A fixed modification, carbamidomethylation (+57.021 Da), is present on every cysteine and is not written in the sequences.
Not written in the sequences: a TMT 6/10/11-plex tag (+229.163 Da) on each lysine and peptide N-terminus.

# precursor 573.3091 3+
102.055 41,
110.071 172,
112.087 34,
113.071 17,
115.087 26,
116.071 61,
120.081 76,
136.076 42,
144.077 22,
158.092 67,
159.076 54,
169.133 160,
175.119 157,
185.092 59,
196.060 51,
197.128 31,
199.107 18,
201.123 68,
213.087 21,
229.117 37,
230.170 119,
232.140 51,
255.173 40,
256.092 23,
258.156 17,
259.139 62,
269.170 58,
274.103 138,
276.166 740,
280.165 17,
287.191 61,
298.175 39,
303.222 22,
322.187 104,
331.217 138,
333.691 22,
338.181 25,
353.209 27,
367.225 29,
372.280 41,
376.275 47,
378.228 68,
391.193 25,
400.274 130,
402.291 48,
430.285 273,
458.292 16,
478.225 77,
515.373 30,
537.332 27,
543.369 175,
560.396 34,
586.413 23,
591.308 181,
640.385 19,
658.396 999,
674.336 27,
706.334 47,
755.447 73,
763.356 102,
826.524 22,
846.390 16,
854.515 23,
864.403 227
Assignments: 112.087 immonium R-NH3, 158.092 y1-NH3, 159.076 internal TG, 169.133 internal PV-CO, 175.119 y1, 185.092 internal DP-CO, 197.128 internal PV, 201.123 internal VT, 213.087 internal DP, 229.117 internal LD, 230.170 tag ion, 256.092 internal TGD-H2O, 258.156 y2-H2O, 259.139 y2-NH3, 274.103 internal TGD, 276.166 y2, 280.165 internal PVT-H2O, 298.175 internal PVT, 303.222 a1, 331.217 b1, 391.193 y3, 402.291 a2, 430.285 b2, 478.225 y4, 515.373 a3, 543.369 b3, 591.308 y5, 640.385 b4-H2O, 658.396 b4, 706.334 y6, 755.447 b5, 763.356 y7, 826.524 a6, 846.390 y8-H2O, 854.515 b6, 864.403 y8
ID: TVLDPVTGDLSDTR (99%)
Modifications: only the fixed ones
Molecular formula: C70[13C]4H125N18[15N]O27
Calculated mass: 1716.9097 Da
Error: -2.4 ppm
Intensity explained: 76%
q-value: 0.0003
Species: Mus musculus
Precursor neutral mass: 1716.905 Da

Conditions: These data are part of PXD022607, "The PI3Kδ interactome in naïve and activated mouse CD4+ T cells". The specimen is from Mus musculus. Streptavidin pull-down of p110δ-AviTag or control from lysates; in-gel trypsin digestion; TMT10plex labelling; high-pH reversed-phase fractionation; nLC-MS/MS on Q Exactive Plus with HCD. Conditions of this sample: material: CD4+ T cell blasts; extract: streptavidin affinity purification; mixed: p110δ-AviTag vs control pull-down, unstimulated vs TCR-stimulated. The proteins were cleaved with trypsin. Spectra from Q Exactive Plus, fragmentation method HCD.